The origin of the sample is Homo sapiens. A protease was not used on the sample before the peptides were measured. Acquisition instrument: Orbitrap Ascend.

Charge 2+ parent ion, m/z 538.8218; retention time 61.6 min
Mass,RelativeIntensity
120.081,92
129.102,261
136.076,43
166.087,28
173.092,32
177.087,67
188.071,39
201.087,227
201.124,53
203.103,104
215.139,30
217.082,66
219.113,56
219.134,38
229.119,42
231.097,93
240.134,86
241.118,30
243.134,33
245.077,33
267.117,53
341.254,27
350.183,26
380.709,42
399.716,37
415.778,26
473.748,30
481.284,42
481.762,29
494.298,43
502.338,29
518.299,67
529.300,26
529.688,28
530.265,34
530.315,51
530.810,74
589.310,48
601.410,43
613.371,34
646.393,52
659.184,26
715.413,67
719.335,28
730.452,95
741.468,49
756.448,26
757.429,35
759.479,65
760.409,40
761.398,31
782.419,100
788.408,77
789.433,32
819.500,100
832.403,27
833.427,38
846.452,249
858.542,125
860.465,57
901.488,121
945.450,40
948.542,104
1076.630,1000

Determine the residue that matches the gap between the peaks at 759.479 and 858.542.
A difference of 99.063 is observed; it matches valine (V), residue mass 99.068.

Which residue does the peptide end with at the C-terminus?
A = alanine.

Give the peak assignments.
819.500 y7; 948.542 y8; 518.299 b4; 646.393 b5; 759.479 b6; 858.542 b7; 494.298 b8++; 201.087 y2-H2O; 240.134 b2-H2O; 241.118 b2-NH3; 741.468 b6-H2O; 530.315 parent-NH3++; 341.254 internal-KIV; 502.338 internal-FIKI; 120.081 imm F

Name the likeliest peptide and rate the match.
KEFIKIVEA (99%)

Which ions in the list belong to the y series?
y7 and y8.

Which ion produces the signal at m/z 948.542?
Assignment for m/z 948.542: y8, i.e. the last 8 residues (EFIKIVEA), charge 1+.

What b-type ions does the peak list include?
b4, b5, b6, b7 and b8.

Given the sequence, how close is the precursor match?
Calculated m/z: 538.8211; error: +1.2 ppm.